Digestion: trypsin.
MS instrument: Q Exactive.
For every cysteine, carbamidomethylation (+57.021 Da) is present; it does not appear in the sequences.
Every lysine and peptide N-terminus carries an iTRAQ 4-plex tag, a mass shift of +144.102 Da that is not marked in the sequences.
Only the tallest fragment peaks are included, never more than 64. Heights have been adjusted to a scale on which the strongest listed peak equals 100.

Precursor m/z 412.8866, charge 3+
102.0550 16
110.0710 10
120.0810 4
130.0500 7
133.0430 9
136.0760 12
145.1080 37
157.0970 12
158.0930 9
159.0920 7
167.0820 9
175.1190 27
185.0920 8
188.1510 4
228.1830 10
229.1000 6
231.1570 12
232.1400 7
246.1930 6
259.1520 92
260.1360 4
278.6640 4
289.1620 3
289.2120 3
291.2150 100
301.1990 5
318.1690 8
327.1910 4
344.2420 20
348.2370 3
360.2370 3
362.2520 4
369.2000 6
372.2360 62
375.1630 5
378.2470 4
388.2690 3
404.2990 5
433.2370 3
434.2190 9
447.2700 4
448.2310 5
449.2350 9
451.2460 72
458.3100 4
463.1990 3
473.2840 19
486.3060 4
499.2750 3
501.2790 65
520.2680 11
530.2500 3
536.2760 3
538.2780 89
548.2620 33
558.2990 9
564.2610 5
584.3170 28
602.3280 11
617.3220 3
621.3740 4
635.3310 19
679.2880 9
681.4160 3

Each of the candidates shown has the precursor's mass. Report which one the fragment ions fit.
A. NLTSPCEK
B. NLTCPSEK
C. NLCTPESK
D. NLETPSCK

Candidate D. Count the b and y ions that match: 4 for A, 4 for B, 4 for C and 9 for D.

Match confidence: 99%
Peaks accounted for: immonium E = 102.06, immonium C(cam) = 133.04, tag ion = 145.11, int(PS-CO) = 157.10, int(PS-H2O) = 167.08, int(PS) = 185.09, a1 = 231.16, b1 = 259.15, y1 = 291.22, y4++ = 318.17, a2 = 344.24, b2 = 372.24, y2-H2O = 433.24, y2-NH3 = 434.22, y2 = 451.25, a3 = 473.28, b3 = 501.28, y3-H2O = 520.27, y3 = 538.28, b4-H2O = 584.32, b4 = 602.33, y4-H2O = 617.32, y4 = 635.33